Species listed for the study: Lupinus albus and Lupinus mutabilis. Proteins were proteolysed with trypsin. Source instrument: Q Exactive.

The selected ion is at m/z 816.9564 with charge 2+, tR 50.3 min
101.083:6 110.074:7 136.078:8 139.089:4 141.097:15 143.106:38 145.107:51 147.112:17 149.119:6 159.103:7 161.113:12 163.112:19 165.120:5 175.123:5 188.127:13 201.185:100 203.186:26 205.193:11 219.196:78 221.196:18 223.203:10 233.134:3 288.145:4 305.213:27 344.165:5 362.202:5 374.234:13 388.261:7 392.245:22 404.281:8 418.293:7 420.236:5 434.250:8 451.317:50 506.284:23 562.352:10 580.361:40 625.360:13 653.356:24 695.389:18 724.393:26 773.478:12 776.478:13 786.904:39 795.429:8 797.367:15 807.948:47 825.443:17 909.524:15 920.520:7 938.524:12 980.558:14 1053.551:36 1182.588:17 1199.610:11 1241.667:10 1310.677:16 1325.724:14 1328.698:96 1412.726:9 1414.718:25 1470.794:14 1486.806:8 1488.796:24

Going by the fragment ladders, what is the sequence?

The uncharged mass of the precursor at m/z 816.9564 (2+) is 1631.898 Da.

From the C-terminus, the y series, with water plus one proton (19.018) as its origin:
y1 451.317: +432.299 = K(+304.21)
y2 580.361: +129.044 = E
y3 695.389: +115.028 = D
y5 909.524: +214.135 = maybe L/I + T; order not shown
y6 980.558: +71.034 = A
y8 1241.667: +261.109 = maybe F + N; order not shown
From the last y ion to the whole peptide (MH+): 391.24 = S with the terminal +304.21

Reading from the N-terminal end, the b series starts at a proton (1.007):
b1 392.245: +391.238 = S with the terminal +304.21
b2 506.284: +114.039 = N
b3 653.356: +147.072 = F
b4 724.393: +71.037 = A
b5 825.443: +101.050 = T
b6 938.524: +113.081 = L/I
b7 1053.551: +115.027 = D
b8 1182.588: +129.037 = E
What is left from the last b ion to MH+ less water: 432.31 = K(+304.21)

The peptide assignment is [iTRAQ8plex]-SNFATLDEK[iTRAQ8plex], for which the calculated mass is 1631.898 Da. Note that the steps do not separate L from I.

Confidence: 0.99
Annotated peaks:
305.213: whole tag
392.245: b1
451.317: y1
506.284: b2
562.352: y2-H2O
580.361: y2
625.360: a3
653.356: b3
695.389: y3
724.393: b4
807.948: precursor-H2O++
825.443: b5
909.524: y5
920.520: b6-H2O
938.524: b6
980.558: y6
1053.551: b7
1182.588: b8
1241.667: y8